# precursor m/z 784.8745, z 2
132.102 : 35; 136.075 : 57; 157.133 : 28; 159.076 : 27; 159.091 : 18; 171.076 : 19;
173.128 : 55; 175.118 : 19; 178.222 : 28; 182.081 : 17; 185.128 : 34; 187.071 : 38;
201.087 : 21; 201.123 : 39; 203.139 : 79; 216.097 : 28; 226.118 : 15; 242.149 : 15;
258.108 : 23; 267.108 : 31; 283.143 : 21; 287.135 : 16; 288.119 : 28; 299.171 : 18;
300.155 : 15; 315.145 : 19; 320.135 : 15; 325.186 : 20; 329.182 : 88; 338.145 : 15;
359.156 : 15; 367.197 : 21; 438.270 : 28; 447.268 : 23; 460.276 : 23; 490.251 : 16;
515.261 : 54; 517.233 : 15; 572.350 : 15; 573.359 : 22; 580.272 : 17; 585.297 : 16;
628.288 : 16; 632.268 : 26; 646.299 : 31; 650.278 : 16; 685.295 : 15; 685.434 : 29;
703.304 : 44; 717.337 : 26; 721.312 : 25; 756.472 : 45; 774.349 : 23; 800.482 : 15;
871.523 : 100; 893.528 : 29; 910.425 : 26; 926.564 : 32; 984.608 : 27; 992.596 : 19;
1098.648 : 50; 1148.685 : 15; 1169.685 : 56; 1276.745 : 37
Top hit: SLQWMAGGTFTGEAL (0.99)
Chemical formula: C70H105N17O22S; Intensity explained: 32%; From protein: Collagen alpha-1(VI) chain (COL6A1, P12109); Protein positions: 693-707; Taxon: Homo sapiens; Observed mass: 1567.734 Da; Specificity: one end was not made by the enzyme; Order taken from the database: S1-L2, G7-F10, T11-E13
Marked peaks:
132.102	y1
159.091	immonium W
173.128	a2
185.128	y2-18
201.123	b2
203.139	y2
216.097	int(GGT)
258.108	int(GEA)
287.135	int(AGGT)
288.119	int(TGE)
329.182	b3
359.156	int(TGEA)
490.251	y5
515.261	b4
628.288	b5-18
646.299	b5
717.337	b6

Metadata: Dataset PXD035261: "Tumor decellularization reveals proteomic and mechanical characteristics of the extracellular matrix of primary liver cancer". Taxon: Homo sapiens. Peptides were generated by digestion with trypsin. Data were collected with HCD fragmentation on Orbitrap Fusion Lumos.